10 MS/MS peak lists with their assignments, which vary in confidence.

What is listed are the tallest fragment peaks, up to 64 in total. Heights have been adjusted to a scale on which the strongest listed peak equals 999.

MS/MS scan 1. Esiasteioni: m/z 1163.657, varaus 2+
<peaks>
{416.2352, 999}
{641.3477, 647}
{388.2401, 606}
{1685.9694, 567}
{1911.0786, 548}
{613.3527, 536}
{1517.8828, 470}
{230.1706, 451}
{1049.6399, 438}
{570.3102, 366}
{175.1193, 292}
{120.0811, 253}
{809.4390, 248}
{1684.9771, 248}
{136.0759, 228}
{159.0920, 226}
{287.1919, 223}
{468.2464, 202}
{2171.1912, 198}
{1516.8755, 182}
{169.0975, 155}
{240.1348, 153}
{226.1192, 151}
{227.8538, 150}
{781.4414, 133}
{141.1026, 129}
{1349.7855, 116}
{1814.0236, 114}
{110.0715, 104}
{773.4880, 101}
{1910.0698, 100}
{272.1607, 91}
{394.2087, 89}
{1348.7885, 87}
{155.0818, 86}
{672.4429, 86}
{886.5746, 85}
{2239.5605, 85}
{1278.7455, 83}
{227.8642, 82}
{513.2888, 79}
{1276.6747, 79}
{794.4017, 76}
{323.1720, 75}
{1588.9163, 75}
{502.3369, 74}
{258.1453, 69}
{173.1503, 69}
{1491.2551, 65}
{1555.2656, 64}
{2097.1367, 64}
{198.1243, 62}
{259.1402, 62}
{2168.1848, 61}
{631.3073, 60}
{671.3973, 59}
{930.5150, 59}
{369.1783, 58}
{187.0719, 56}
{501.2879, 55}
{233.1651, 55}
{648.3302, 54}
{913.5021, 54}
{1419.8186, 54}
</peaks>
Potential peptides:
1. (+229.16)-GEPGAPAPAALDYLTGILITR as its M+1 isotope: secure
Modified residues: a TMT 6/10/11-plex tag on the N-terminus; Share of listed intensity explained: 80%; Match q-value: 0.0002
Peak labels: 416.2352 b2; 641.3477 b5; 388.2401 a2; 1685.9694 y16 iso1; 1911.0786 y19 iso1; 613.3527 a5; 1517.8828 y14 iso1; 230.1706 tag ion; 1049.6399 y9; 570.3102 b4; 175.1193 y1; 809.4390 b7; 1684.9771 y16; 136.0759 Y immonium; 287.1919 b1; 468.2464 PAALD internal; 1516.8755 y14; 169.0975 AP internal; 240.1348 APA internal; 226.1192 PGA internal; 781.4414 a7; 141.1026 AP-CO internal; 1349.7855 y12 iso1; 773.4880 y7; 1910.0698 y19; 272.1607 LTG internal; 394.2087 PGAPA internal; 1348.7885 y12; 155.0818 PG internal; 672.4429 y6; 886.5746 y8; 513.2888 b3; 1276.6747 b12; 323.1720 PGAP internal; 502.3369 y4; 259.1402 y2-NH3; 631.3073 PAALDY internal; 1419.8186 y13

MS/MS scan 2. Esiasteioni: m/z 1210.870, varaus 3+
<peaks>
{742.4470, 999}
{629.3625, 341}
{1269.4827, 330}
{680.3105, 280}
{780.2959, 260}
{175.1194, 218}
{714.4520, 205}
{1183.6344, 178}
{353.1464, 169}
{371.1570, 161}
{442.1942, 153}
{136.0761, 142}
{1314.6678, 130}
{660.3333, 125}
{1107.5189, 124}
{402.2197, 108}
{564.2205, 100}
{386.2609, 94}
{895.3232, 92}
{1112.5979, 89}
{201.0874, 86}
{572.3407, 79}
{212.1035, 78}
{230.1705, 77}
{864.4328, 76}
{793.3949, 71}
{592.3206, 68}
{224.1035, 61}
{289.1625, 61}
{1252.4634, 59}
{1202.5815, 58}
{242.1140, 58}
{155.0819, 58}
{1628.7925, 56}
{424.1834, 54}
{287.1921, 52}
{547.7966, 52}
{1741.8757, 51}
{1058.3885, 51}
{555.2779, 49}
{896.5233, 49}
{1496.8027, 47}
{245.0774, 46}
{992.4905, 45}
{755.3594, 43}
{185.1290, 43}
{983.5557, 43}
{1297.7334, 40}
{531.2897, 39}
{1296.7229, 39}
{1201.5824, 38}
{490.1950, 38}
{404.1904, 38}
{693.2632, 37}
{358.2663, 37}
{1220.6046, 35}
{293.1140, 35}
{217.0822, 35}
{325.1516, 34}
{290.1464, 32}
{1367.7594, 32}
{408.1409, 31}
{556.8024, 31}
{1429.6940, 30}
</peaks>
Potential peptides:
1. (+229.16)-GVWGLPGSEALAEVYEDENDPNYDSEC(+57.02)NDR as its M+1 isotope: secure
Modified residues: a TMT 6/10/11-plex tag on the N-terminus and carbamidomethylation on C27; Share of listed intensity explained: 73%; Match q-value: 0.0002
Peak labels: 742.4470 b5; 629.3625 b4; 1269.4827 y10; 780.2959 y6; 175.1194 y1; 714.4520 a5; 1183.6344 b10; 371.1570 PGSE internal; 442.1942 PGSEA internal; 136.0761 Y immonium; 564.2205 y4; 386.2609 b2; 895.3232 y7; 1112.5979 b9; 201.0874 EA internal; 572.3407 b3; 212.1035 PN internal; 230.1705 tag ion; 224.1035 PGS-H2O internal; 1252.4634 y10-NH3; 242.1140 PGS internal; 155.0819 PG internal; 287.1921 b1; 1058.3885 y8; 555.2779 PGSEAL internal; 896.5233 b7; 1496.8027 b13; 245.0774 ED internal; 185.1290 AL internal; 983.5557 b8; 1297.7334 b11 iso1; 1296.7229 b11; 490.1950 DPNY internal; 404.1904 y3; 693.2632 y5; 358.2663 a2; 293.1140 YE internal; 217.0822 SE internal; 290.1464 y2; 1367.7594 b12; 408.1409 YED internal

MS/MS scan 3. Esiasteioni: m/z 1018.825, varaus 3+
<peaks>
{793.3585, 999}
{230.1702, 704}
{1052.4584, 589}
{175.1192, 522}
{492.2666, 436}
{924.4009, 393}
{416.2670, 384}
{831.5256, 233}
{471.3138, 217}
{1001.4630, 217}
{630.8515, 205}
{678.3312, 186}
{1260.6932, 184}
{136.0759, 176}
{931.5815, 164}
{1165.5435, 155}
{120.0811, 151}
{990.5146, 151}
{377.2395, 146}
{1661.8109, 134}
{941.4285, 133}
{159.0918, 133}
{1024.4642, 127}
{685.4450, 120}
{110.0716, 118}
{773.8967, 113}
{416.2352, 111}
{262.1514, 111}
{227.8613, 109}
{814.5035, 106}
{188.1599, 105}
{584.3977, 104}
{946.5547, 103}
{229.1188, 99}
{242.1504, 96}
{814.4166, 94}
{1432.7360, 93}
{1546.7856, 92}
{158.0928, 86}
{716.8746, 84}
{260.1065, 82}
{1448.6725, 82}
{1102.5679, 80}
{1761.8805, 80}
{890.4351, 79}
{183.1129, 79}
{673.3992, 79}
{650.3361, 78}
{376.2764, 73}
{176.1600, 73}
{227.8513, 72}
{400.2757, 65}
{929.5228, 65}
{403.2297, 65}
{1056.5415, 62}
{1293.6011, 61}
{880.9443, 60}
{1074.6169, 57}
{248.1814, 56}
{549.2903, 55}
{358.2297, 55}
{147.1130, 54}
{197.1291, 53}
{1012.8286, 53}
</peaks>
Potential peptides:
1. (+229.16)-FDGEDMQIQVDNGDWQDAK(+229.16)VER as its M+1 isotope: secure
Modified residues: a TMT 6/10/11-plex tag on the N-terminus and a TMT 6/10/11-plex tag on K19; Share of listed intensity explained: 71%; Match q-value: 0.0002; Protein's organism: Drosophila melanogaster
Peak labels: 793.3585 b5; 230.1702 tag ion; 1052.4584 b7; 175.1192 y1; 492.2666 b2; 924.4009 b6; 416.2670 y5++; 831.5256 y5; 630.8515 y8++; 678.3312 b4; 1260.6932 y8; 1165.5435 b8; 120.0811 F immonium; 377.2395 b1; 1661.8109 y12; 159.0918 W immonium; 1024.4642 a7; 773.8967 y11++; 814.5035 y5-NH3; 946.5547 y6; 229.1188 VE internal; 242.1504 QI internal; 1432.7360 y10; 1546.7856 y11; 158.0928 y1-NH3; 716.8746 y10++; 260.1065 MQ internal; 650.3361 a4; 929.5228 y6-NH3; 403.2297 y3; 1056.5415 y16-H2O++; 1293.6011 b9; 880.9443 y13++; 1074.6169 y7; 549.2903 b3; 1012.8286 parent-NH3+++

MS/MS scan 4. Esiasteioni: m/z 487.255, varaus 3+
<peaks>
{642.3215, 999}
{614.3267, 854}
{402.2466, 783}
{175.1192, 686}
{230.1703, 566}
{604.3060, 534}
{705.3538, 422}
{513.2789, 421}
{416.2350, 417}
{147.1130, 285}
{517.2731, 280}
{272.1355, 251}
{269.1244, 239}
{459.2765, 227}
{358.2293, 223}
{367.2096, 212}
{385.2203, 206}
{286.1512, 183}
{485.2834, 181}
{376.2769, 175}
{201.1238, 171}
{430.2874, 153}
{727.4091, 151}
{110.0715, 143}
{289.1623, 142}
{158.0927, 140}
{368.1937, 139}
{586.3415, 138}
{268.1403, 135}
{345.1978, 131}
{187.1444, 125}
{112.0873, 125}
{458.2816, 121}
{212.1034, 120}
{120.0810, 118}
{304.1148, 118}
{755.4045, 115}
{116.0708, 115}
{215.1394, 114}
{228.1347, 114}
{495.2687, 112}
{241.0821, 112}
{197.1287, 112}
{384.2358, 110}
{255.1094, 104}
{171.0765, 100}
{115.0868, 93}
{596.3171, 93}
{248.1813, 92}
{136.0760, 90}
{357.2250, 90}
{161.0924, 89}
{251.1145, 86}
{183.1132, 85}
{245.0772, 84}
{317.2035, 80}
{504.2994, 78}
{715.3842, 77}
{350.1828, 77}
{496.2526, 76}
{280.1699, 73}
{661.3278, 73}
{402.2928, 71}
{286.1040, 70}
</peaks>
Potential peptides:
1. ERVQELTSDLNR: secure
Modified residues: none; Share of listed intensity explained: 64%; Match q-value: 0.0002; Protein's organism: Drosophila melanogaster
Peak labels: 642.3215 b5; 614.3267 a5; 402.2466 y3; 175.1192 y1; 604.3060 y5; 705.3538 y6; 513.2789 b4; 517.2731 y4; 272.1355 y2-NH3; 269.1244 b2-NH3; 367.2096 b3-H2O; 385.2203 b3; 286.1512 b2; 485.2834 a4; 727.4091 a6; 289.1623 y2; 158.0927 y1-NH3; 368.1937 b3-NH3; 268.1403 b2-H2O; 187.1444 LT-CO internal; 112.0873 R-NH3 immonium; 304.1148 TSD internal; 755.4045 b6; 215.1394 LT internal; 228.1347 VQ internal; 495.2687 b4-H2O; 197.1287 LT-H2O internal; 384.2358 y3-H2O; 357.2250 a3; 496.2526 b4-NH3; 286.1040 TSD-H2O internal

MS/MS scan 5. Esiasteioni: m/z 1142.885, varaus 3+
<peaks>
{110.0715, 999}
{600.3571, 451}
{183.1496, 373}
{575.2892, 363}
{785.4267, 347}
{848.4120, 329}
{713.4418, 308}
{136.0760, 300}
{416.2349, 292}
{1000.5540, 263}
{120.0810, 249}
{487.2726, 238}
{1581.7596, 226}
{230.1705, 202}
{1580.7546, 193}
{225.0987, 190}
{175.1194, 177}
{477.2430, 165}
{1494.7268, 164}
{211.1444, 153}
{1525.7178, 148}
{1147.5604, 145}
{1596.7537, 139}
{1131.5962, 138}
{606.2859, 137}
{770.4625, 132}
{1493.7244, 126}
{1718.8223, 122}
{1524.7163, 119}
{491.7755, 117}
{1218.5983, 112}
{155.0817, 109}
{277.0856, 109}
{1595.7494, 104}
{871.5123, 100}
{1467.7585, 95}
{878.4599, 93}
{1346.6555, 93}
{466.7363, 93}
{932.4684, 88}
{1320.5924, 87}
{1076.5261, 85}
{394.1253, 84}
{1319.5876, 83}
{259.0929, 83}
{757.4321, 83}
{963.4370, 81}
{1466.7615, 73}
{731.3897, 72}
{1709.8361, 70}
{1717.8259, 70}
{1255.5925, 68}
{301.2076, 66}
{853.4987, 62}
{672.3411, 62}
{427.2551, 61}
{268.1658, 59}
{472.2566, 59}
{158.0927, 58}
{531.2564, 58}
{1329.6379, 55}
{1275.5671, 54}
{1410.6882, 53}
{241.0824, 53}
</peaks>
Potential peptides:
1. (+229.16)-ADALLGTEMYDDAIHSFQAALDLEESNTR as its M+1 isotope: secure
Modified residues: a TMT 6/10/11-plex tag on the N-terminus; Share of listed intensity explained: 72%; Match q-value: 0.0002; Protein's organism: Drosophila melanogaster
Peak labels: 110.0715 H immonium; 600.3571 b4; 848.4120 y7; 713.4418 b5; 136.0760 Y immonium; 416.2349 b2; 1000.5540 b8; 120.0810 F immonium; 487.2726 b3; 1581.7596 y14 iso1; 230.1705 tag ion; 1580.7546 y14; 225.0987 HS internal; 175.1194 y1; 477.2430 y4; 1494.7268 y13 iso1; 1525.7178 b12 iso1; 1147.5604 y10; 1596.7537 b13 iso1; 1131.5962 b9; 606.2859 y5; 770.4625 b6; 1493.7244 y13; 1718.8223 y15 iso1; 1524.7163 b12; 1218.5983 y11; 1595.7494 b13; 871.5123 b7; 1346.6555 y12; 1076.5261 y9; 394.1253 YDD internal; 1319.5876 y23-H2O++; 259.0929 EE internal; 963.4370 y8; 1717.8259 y15; 301.2076 b1; 853.4987 b7-H2O; 158.0927 y1-NH3; 1329.6379 y12-NH3; 1410.6882 b24++; 241.0824 EE-H2O internal

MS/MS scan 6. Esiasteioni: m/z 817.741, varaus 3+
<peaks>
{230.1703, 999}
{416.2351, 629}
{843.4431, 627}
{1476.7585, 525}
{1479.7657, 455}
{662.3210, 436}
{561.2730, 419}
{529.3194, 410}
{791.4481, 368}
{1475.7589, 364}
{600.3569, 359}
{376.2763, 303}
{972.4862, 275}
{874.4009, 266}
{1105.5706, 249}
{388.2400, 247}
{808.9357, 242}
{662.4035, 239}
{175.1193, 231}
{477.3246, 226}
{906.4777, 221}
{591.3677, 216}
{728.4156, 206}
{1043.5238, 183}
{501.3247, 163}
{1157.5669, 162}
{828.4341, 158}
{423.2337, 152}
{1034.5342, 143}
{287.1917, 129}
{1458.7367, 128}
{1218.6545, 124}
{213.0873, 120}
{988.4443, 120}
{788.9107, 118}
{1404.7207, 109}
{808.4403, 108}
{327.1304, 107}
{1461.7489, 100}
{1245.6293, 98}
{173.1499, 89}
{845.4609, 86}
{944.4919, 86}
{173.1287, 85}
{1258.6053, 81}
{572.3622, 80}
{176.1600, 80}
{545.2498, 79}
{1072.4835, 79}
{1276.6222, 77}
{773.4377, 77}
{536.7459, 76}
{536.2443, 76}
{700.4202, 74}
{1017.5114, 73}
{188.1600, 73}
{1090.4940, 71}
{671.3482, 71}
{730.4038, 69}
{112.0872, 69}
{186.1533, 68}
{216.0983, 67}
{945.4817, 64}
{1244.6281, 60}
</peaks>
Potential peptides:
1. (+229.16)-SEDTPDNTVSLSEPTTSQRR as its M+2 isotope: probable
Modified residues: a TMT 6/10/11-plex tag on the N-terminus; Share of listed intensity explained: 27%; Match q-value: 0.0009
Peak labels: 230.1703 tag ion; 662.3210 b4; 561.2730 b3; 874.4009 b6; 175.1193 y1; 1043.5238 y9-H2O; 828.4341 y7-NH3; 423.2337 y7++; 988.4443 b7; 1245.6293 y11-NH3 iso1; 845.4609 y7; 730.4038 y6-H2O; 112.0872 R-NH3 immonium; 1244.6281 y11-NH3

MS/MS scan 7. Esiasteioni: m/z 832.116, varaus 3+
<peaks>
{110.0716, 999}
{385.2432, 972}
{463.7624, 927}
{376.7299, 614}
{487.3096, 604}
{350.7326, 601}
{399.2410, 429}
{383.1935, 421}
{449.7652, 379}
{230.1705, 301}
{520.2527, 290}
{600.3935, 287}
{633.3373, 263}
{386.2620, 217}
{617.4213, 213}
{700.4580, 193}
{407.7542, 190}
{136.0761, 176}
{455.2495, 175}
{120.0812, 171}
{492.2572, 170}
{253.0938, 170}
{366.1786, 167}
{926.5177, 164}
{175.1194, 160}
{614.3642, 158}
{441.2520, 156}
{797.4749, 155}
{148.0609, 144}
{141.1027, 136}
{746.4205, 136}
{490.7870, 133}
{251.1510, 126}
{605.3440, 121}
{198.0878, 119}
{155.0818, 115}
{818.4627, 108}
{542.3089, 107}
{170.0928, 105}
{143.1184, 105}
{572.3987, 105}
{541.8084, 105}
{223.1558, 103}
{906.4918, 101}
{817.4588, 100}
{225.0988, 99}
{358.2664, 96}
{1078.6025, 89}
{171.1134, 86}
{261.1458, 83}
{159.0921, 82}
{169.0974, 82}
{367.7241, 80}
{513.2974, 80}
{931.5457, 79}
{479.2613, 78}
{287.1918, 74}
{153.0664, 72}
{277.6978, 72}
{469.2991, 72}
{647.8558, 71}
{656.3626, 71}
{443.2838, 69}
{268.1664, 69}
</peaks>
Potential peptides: not identified

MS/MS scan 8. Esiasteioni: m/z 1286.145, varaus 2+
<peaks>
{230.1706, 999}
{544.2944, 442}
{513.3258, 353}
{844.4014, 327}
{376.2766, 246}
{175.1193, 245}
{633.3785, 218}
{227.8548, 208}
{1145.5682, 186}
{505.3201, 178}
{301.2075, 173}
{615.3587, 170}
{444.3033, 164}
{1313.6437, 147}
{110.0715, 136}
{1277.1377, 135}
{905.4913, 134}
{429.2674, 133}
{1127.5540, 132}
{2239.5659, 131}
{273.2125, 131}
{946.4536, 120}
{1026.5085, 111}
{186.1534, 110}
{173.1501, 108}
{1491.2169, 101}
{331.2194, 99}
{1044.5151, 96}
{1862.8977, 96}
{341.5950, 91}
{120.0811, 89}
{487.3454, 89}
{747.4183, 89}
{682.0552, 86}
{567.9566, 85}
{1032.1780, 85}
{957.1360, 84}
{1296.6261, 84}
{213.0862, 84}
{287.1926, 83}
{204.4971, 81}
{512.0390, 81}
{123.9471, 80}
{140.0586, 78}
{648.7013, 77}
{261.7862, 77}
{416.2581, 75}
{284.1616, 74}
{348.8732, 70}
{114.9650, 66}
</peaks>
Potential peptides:
1. (+229.16)-AQDNADTVTIMFESANQEK(+229.16) as its M+1 isotope: secure
Modified residues: a TMT 6/10/11-plex tag on the N-terminus and a TMT 6/10/11-plex tag on K19; Share of listed intensity explained: 51%; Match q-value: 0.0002; Protein's organism: Drosophila melanogaster
Peak labels: 230.1706 tag ion; 544.2944 b3; 844.4014 b6; 376.2766 y1; 633.3785 y3; 1145.5682 b9; 505.3201 y2; 301.2075 b1; 1277.1377 parent-NH3++; 905.4913 y6; 429.2674 b2; 1127.5540 b9-H2O; 273.2125 a1; 1026.5085 b8-H2O; 1044.5151 b8; 120.0811 F immonium; 747.4183 y4

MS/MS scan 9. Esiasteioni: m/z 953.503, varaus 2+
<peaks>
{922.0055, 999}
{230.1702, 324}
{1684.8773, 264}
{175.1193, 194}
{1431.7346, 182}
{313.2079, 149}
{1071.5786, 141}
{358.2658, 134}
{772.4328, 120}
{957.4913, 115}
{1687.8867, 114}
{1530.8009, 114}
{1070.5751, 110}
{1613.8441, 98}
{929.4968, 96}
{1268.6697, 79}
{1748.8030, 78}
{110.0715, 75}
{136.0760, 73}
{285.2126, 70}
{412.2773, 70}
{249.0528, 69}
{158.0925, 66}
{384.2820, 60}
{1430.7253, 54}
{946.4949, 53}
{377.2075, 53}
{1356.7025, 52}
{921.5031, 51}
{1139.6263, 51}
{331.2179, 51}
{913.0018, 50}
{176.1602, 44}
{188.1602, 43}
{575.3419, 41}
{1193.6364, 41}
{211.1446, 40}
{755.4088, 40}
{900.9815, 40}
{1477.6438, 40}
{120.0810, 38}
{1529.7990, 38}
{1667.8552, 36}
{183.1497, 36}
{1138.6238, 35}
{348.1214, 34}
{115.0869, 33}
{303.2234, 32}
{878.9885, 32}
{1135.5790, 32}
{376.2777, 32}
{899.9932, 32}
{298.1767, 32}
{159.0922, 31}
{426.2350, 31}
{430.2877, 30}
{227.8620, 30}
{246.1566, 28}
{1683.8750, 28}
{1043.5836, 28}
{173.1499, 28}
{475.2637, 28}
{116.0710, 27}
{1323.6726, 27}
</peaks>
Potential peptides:
1. (+229.16)-M(+15.99)VYED(-18.01)GVIPLSQTAR: favoured
Peak labels: 230.1702 tag ion; 175.1193 y1; 1431.7346 b11; 1071.5786 b8-CH4SO iso1; 772.4328 y7; 957.4913 b7-CH4SO; 1070.5751 b8-CH4SO; 136.0760 Y immonium; 412.2773 b2-CH4SO; 158.0925 y1-NH3; 1430.7253 y13; 377.2075 b1; 921.5031 parent-CH4SO++; 575.3419 b3-CH4SO; 755.4088 y7-NH3; 1529.7990 y14; 1138.6238 y11; 246.1566 y2; 475.2637 y4

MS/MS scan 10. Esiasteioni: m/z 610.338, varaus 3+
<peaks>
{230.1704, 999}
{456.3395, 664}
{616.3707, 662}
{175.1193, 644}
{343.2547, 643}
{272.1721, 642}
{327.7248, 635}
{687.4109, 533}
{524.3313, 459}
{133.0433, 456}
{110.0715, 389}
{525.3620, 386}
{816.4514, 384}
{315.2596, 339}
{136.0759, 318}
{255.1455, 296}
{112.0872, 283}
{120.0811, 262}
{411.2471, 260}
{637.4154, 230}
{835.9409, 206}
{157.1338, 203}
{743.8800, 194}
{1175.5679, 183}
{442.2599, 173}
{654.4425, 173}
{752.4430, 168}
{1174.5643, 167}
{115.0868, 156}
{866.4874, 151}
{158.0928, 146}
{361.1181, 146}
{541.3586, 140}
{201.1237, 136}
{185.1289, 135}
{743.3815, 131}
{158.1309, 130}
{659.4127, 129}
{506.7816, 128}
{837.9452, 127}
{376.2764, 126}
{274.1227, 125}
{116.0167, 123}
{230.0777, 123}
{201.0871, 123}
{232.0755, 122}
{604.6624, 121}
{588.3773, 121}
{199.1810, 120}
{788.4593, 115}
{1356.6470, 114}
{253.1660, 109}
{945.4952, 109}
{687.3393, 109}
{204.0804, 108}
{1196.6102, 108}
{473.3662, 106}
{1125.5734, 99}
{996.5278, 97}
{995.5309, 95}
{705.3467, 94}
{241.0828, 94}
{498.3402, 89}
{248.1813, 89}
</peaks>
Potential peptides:
1. (+229.16)-ILC(+57.02)AEENDIIRPR as its M+1 isotope: secure
Modified residues: a TMT 6/10/11-plex tag on the N-terminus and carbamidomethylation on C3; Share of listed intensity explained: 74%; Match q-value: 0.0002; Protein's organism: Drosophila melanogaster
Peak labels: 230.1704 tag ion; 456.3395 b2; 616.3707 b3; 175.1193 y1; 343.2547 b1; 272.1721 y2; 327.7248 y5++; 687.4109 b4; 524.3313 y4-NH3; 133.0433 C(cam) immonium; 816.4514 b5; 315.2596 a1; 255.1455 y2-NH3; 112.0872 R-NH3 immonium; 411.2471 y3-NH3; 637.4154 y5-NH3; 743.8800 y12++ iso1; 1175.5679 b8 iso1; 442.2599 y7++; 654.4425 y5; 752.4430 y6-NH3; 1174.5643 b8; 866.4874 y7-NH3; 158.0928 y1-NH3; 361.1181 C(+57.02)AE internal; 541.3586 y4; 743.3815 y12++; 659.4127 a4; 506.7816 y8++; 274.1227 LC(+57.02) internal; 230.0777 ND internal; 201.0871 AE internal; 232.0755 C(+57.02)A internal; 588.3773 a3; 788.4593 a5; 945.4952 b6; 204.0804 C(+57.02)A-CO internal; 996.5278 y8-NH3 iso1; 995.5309 y8-NH3

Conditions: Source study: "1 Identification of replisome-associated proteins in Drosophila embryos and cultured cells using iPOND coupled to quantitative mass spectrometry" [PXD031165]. The sample derives from Drosophila melanogaster. Experimental condition: extract: iPOND streptavidin pull-down of EdU-labelled nascent chromatin; multiplexed conditions: EdU pulse and thymidine chase replicates. Digestion enzyme: trypsin. The peptide ions were fragmented by HCD.